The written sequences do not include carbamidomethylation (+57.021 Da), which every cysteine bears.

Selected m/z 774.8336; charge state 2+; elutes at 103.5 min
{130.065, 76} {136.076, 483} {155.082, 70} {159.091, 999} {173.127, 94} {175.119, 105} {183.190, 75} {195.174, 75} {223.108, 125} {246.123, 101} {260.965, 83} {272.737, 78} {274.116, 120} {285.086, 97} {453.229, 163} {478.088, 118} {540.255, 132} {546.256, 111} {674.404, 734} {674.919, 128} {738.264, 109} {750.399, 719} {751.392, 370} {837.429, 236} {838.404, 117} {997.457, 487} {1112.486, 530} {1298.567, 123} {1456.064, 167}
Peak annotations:
y1	175.119
y3	453.229
y4	540.255
y6	750.399
y7	837.429
y8	997.457
y9	1112.486
y10	1298.567
a2	223.108
Imm-Y	136.076
Imm-W	159.091
Proposed peptide: YSWDCSPLSMFR (0.99)
Mods: only the fixed ones
Chemical formula: C69H97N17O20S2
Monoisotopic mass: 1547.6537 Da
Cleavages seen: 8 of 11
Protein match: DNA ligase 4 (LIG4, P49917)
Position in protein: 803-814
Species: Homo sapiens
Neutral mass: 1547.653 Da
Residues whose order the peaks leave open: Y1-S2, P7-L8, M10-F11

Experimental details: Derived from Homo sapiens. The sample: material: cultured cells; fraction: HILIC fraction 8. Enzymatic digestion was performed using trypsin. Fragmentation | HCD.